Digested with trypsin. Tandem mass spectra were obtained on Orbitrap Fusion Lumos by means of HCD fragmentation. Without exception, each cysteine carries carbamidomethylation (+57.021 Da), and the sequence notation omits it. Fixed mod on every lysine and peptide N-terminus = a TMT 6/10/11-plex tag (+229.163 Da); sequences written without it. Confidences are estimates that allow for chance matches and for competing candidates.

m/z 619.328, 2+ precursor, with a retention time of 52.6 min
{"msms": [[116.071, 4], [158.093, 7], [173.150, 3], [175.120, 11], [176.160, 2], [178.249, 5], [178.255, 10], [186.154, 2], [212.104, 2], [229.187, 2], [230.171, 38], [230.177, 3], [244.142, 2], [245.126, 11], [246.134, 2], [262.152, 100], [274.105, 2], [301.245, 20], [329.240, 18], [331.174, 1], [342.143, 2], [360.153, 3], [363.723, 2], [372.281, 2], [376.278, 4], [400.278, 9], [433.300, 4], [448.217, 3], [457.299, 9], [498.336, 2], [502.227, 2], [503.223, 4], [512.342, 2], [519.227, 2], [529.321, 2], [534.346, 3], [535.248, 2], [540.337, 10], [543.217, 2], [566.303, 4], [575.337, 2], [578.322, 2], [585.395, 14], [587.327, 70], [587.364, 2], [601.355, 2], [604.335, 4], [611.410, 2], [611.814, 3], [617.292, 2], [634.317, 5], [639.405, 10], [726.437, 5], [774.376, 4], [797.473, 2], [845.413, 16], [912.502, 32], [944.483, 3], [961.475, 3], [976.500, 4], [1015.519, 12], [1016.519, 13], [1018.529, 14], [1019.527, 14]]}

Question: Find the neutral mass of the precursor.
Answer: That works out to 1236.641 Da: (m/z − 1.00728) × 2.

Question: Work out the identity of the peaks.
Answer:
y(1) +R: 175.120
y(2) +S: 262.152
y(4) +AD: 448.217
y(5) +S: 535.248
y(6) +V: 634.317
b(1) +V: 329.240
b(2) +A: 400.278
b(3) +G: 457.299
b(4) +M(ox): 604.335
b(8): 976.500
y(1)-NH3: 158.093
y(2)-H2O: 244.142
y(2)-NH3: 245.126
y(3)-NH3: 360.153
y(6)-NH3: 617.292
y(8)-CH4SO: 774.376
y(9)-CH4SO: 845.413
b(4)-CH4SO: 540.337
b(5)-CH4SO: 639.405
b(6)-CH4SO: 726.437
b(7)-CH4SO: 797.473
b(8)-CH4SO: 912.502
a(1): 301.245
a(2): 372.281
precursor-CH4SO++: 587.327
internal SAD: 274.105
whole tag: 230.171

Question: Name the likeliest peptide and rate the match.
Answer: VAGM(ox)VSADSR
ID confidence: confident, 99%

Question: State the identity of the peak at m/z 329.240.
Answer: m/z: 329.240 | Ion: b(1) | Description: the first residue (V), charge 1+

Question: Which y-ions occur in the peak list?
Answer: y1, y2, y4, y5 and y6.